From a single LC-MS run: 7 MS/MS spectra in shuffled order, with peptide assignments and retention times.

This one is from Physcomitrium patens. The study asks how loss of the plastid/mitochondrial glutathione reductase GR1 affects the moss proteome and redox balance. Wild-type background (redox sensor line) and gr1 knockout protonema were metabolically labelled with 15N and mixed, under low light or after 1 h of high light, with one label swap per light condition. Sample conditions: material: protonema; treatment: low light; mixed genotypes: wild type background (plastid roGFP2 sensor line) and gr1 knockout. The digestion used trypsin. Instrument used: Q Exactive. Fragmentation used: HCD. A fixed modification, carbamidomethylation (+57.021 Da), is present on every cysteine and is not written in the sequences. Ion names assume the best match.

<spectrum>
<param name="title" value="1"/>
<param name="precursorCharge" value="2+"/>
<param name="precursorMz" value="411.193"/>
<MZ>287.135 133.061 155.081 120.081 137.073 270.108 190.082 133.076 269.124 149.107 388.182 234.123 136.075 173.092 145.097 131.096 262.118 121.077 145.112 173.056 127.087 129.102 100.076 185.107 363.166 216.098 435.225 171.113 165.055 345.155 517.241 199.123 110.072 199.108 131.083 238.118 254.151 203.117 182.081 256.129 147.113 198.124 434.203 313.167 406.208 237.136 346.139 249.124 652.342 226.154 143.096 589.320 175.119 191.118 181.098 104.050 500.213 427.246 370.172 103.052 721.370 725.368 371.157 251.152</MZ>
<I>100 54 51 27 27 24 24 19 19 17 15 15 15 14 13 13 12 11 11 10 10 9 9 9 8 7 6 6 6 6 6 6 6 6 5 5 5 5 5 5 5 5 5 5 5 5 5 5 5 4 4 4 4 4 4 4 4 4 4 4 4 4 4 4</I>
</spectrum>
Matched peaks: 133.06 -> y(1) +N, 190.08 -> y(2) +G, 388.18 -> y(4) +TP, 173.09 -> b(2) +AT, 287.14 -> b(3) +N, 434.20 -> b(4) +F, 173.06 -> y(2)-NH3, 370.17 -> y(4)-H2O, 371.16 -> y(4)-NH3, 155.08 -> b(2)-H2O, 269.12 -> b(3)-H2O, 270.11 -> b(3)-NH3, 517.24 -> b(5)-H2O, 145.10 -> a(2), 406.21 -> a(4), 171.11 -> int. TP-CO, 181.10 -> int. TP-H2O, 199.11 -> int. TP, 216.10 -> int. TN, 234.12 -> int. NF-CO, 238.12 -> int. TPG-H2O, 249.12 -> int. FT, 256.13 -> int. TPG, 262.12 -> int. NF, 345.16 -> int. TNF-H2O, 363.17 -> int. TNF, 120.08 -> imm F
Likeliest peptide: ATNFTPGN - very strong, 98%
Elution time: 66.2 minutes

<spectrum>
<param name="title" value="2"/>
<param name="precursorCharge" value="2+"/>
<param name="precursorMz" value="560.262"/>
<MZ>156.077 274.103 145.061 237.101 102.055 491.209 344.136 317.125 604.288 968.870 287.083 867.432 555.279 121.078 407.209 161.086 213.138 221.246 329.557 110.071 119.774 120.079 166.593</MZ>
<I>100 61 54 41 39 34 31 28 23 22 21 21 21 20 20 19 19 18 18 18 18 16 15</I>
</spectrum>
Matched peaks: 156.08 -> y(1) +H, 344.14 -> y(3) +GM, 491.21 -> y(4) +F, 604.29 -> y(5) +I, 145.06 -> b(2) +SG, 274.10 -> b(3) +E, 102.06 -> imm E, 110.07 -> imm H, 120.08 -> imm F
Likeliest peptide: SGELEIFGMH - very strong, 99%
Elution time: 147.9 minutes

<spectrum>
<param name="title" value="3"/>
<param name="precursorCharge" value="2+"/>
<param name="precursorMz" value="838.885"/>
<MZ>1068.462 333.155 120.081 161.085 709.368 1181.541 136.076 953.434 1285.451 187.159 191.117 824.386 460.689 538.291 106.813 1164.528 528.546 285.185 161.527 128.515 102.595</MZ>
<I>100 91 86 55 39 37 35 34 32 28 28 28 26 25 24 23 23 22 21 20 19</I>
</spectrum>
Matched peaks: 538.29 -> y(4), 709.37 -> y(6) +GN, 824.39 -> y(7) +N(+0.98), 953.43 -> y(8) +E, 1068.46 -> y(9) +D, 1181.54 -> y(10) +I, 333.16 -> b(3) +FAN, 1164.53 -> y(10)-NH3, 191.12 -> a(2), 120.08 -> imm F, 136.08 -> imm Y
Likeliest peptide: FANYIDEN(+0.98)GNYSIR - very strong, 98%
Elution time: 131.3 minutes

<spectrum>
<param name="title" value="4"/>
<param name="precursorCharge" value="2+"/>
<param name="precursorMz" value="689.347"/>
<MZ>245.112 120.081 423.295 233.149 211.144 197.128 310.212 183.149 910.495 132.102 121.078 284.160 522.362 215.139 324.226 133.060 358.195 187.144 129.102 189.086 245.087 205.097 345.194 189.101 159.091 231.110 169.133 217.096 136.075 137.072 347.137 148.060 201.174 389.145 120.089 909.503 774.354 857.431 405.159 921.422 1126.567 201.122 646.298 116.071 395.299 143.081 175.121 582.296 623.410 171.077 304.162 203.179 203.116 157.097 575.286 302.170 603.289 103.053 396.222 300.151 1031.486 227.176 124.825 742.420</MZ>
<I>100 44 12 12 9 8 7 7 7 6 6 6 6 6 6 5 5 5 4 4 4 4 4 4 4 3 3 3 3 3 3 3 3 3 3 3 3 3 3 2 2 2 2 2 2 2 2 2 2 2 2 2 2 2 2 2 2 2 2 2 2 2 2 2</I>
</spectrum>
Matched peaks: 148.06 -> y(1) +E, 245.11 -> y(2) +P, 358.20 -> y(3) +L, 405.16 -> b(3) +WAM(+15.99), 646.30 -> b(6) +LGA, 774.35 -> b(8) +AG, 921.42 -> b(9) +F, 582.30 -> b(6)-CH4SO, 857.43 -> b(9)-CH4SO, 143.08 -> int. AA, 183.15 -> int. LP-CO, 205.10 -> int. GF, 211.14 -> int. LP, 304.16 -> int. GFV, 310.21 -> int. VLP, 120.08 -> imm F, 159.09 -> imm W
Likeliest peptide: WAM(+15.99)LGAAGFVLPE - very strong, 99%
Elution time: 175.4 minutes

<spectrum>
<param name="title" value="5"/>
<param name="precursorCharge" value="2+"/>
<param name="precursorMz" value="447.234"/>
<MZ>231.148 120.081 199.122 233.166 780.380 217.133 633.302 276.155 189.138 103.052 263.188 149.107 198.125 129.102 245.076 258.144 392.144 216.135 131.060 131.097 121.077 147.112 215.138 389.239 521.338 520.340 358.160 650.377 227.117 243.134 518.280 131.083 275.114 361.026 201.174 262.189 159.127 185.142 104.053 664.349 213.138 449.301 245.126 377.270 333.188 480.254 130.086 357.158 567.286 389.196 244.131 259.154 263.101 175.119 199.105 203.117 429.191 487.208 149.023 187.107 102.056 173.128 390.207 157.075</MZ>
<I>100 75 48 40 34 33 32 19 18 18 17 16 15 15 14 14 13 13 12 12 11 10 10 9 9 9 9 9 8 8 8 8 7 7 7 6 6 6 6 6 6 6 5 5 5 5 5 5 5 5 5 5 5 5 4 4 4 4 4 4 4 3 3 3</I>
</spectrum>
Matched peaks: 147.11 -> y(1) +K, 276.16 -> y(2) +E, 389.24 -> y(3) +I, 518.28 -> y(4) +E, 633.30 -> y(5) +D, 780.38 -> y(6) +F, 129.10 -> y(1)-H2O, 130.09 -> y(1)-NH3, 258.14 -> y(2)-H2O, 233.17 -> a(2), 358.16 -> int. DEI, 392.14 -> int. FDE, 102.06 -> imm E, 120.08 -> imm F
Likeliest peptide: LFDEIEK - very strong, 98%
Elution time: 98.9 minutes

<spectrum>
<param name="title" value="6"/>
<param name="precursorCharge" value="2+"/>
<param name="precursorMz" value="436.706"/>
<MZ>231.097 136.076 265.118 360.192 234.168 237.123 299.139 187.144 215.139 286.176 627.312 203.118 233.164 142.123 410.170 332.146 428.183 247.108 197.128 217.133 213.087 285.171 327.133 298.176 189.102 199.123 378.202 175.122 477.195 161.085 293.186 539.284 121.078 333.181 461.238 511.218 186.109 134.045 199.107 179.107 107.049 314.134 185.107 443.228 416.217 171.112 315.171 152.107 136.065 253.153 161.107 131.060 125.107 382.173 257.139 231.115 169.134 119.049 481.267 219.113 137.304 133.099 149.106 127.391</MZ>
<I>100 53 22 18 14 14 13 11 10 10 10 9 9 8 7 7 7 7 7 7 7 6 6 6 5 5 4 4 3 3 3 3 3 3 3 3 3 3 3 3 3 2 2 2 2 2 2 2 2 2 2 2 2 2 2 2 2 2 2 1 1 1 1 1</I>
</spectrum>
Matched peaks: 134.05 -> y(1) +D, 231.10 -> y(2) +P, 332.15 -> y(3) +T, 215.14 -> b(2) +LT, 378.20 -> b(3) +Y, 213.09 -> y(2)-H2O, 314.13 -> y(3)-H2O, 477.20 -> y(4)-H2O, 197.13 -> b(2)-H2O, 360.19 -> b(3)-H2O, 187.14 -> a(2), 171.11 -> int. TP-CO, 199.11 -> int. TP, 237.12 -> int. TY-CO, 247.11 -> int. TY-H2O, 265.12 -> int. TY, 299.14 -> int. YY-CO, 327.13 -> int. YY, 410.17 -> int. TYY-H2O, 428.18 -> int. TYY, 136.08 -> imm Y
Likeliest peptide: LTYYTPD - strong, 95%
Elution time: 109.7 minutes

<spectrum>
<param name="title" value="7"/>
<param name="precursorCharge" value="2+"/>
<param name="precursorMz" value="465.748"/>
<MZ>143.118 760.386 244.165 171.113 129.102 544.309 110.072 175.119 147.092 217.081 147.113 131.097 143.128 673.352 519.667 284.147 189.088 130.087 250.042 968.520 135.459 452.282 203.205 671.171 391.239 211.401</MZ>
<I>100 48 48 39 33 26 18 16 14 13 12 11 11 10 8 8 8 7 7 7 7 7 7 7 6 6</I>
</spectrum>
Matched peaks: 147.11 -> y(1) +K, 244.17 -> y(2) +P, 544.31 -> y(6), 673.35 -> y(7) +E, 760.39 -> y(8) +S, 171.11 -> b(2) +AV, 129.10 -> y(1)-H2O, 130.09 -> y(1)-NH3, 143.12 -> a(2), 189.09 -> int. SE-CO, 217.08 -> int. SE
Likeliest peptide: AVSEGGSVPK - very strong, 99%
Elution time: 35.1 minutes